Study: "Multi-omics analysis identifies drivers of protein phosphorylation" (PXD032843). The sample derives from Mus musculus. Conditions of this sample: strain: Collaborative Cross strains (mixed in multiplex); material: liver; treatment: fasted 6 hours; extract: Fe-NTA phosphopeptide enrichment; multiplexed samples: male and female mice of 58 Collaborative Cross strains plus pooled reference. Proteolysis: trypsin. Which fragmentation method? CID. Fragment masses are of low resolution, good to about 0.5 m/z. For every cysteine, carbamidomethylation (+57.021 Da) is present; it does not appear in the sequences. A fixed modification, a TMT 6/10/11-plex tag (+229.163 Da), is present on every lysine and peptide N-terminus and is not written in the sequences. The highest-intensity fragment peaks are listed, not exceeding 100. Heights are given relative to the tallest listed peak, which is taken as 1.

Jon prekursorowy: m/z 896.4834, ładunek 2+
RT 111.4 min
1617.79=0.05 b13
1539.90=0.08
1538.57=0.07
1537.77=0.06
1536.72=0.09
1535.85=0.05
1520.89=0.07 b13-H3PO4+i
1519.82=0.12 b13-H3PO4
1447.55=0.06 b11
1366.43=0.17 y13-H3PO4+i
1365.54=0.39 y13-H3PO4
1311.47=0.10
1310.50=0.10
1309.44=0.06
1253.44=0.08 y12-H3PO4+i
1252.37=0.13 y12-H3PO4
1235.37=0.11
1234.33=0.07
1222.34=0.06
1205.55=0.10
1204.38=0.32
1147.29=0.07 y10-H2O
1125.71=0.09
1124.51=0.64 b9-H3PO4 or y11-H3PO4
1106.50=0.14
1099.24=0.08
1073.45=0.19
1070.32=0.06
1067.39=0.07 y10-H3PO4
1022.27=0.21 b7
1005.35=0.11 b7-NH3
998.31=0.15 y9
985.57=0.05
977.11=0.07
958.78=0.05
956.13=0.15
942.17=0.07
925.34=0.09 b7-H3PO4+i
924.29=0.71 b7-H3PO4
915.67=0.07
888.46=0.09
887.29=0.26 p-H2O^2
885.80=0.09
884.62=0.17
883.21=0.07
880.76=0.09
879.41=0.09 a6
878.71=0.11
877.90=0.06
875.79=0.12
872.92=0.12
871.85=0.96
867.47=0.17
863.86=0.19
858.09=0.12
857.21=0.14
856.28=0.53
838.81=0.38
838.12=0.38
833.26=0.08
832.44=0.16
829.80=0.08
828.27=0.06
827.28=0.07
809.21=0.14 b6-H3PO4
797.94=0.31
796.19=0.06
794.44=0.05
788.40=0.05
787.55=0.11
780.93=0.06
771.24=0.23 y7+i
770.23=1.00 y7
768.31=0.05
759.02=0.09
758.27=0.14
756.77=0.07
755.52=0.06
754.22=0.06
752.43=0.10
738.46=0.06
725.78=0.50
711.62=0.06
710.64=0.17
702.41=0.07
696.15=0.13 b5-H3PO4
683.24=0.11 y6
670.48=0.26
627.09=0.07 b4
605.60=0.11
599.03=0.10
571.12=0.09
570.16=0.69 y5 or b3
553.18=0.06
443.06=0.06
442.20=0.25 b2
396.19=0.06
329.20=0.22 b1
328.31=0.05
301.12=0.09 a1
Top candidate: VIQGS[+79.9663]LDSLPQAVR (prob. 98%)
Formula: C72[13C]4H132N20[15N]O26P
Mass error: +1.6 ppm
Explained intensity: 40%
Backbone bonds with an ion: 8 of 13
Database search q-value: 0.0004
Measured neutral mass: 1790.952 Da
Order not shown by the fragments: Q3-G4, L6-D7, L9-Q11, A12-V13